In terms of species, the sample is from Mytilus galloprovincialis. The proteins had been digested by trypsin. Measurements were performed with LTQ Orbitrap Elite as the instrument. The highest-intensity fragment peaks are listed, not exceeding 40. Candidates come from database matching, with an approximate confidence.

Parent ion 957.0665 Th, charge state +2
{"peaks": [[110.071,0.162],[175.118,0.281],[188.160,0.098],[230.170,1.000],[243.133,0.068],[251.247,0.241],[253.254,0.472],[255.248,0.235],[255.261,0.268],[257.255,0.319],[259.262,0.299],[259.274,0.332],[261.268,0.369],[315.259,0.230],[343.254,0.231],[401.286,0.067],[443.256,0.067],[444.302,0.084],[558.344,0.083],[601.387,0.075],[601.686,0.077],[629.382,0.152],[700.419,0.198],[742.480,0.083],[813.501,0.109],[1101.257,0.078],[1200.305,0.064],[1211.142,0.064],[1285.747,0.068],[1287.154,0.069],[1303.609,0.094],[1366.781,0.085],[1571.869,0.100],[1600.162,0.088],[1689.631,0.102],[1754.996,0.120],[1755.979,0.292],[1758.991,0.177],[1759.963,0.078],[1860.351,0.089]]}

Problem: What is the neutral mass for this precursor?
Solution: Computed: 1912.118 Da. Method: (m/z − 1.00728) × 2.

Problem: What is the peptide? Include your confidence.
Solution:
1) [TMT6plex]-ITNAALQTELVEILR	almost certain

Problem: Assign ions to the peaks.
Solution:
175.118: y1
230.170: intact tag
315.259: a1
343.254: b1
401.286: y3
444.302: b2
558.344: b3
601.387: a4
629.382: b4
700.419: b5
742.480: y6
813.501: b6
1366.781: b11-NH3

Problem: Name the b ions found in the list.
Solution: b1, b2, b3, b4, b5 and b6.

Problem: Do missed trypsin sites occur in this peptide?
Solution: Zero.

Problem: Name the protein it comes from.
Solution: Cullin-5 (MGAL_10B017527, A0A8B6GC79), residues 726 to 740.